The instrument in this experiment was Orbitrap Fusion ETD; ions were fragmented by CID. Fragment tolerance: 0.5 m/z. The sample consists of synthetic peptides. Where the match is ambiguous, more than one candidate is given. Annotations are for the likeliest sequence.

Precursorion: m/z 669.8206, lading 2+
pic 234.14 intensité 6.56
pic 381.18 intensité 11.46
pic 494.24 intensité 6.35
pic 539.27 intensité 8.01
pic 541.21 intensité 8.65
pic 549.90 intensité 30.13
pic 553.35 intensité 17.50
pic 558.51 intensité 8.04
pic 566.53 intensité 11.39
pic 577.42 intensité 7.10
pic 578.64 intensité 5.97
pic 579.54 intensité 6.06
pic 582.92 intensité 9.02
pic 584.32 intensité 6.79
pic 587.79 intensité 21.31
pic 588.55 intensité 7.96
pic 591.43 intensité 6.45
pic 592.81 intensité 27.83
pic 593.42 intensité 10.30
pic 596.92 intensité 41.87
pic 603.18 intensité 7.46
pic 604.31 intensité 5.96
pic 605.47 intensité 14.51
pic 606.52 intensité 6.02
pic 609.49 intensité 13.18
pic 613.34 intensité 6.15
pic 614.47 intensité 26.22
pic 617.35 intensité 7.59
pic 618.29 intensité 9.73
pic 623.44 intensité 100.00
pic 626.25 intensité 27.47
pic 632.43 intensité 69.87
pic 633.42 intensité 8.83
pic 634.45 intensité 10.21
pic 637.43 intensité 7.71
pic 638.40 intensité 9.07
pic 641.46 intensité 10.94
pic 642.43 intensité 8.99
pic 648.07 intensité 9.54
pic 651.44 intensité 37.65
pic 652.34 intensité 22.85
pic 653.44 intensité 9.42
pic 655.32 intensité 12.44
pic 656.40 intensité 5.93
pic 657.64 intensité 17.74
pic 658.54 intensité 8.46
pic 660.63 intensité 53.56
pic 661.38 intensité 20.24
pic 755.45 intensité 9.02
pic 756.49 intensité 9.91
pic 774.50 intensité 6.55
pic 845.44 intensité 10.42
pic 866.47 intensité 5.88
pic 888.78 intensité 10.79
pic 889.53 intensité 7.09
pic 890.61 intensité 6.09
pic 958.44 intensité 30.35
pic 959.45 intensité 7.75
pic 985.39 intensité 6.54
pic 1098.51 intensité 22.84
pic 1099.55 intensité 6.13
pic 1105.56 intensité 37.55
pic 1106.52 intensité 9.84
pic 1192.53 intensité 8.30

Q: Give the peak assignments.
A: 234.14 y3, 381.18 y4, 494.24 y5, 553.35 b10++, 582.92 y11++, 596.92 b11++, 617.35 y12-H2O++, 626.25 y12++, 632.43 b12++, 655.32 b6-H2O, 656.40 b6-H2O isotope, 660.63 precursor-H2O++, 756.49 b7-H2O, 774.50 b7, 845.44 b8, 958.44 b9, 959.45 b9 isotope, 1105.56 b10, 1106.52 b10 isotope, 1192.53 b11

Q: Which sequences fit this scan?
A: SSHPTYTALFSAG (secure, 99%)

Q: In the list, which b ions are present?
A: b7, b8, b9, b10, b11 and b12.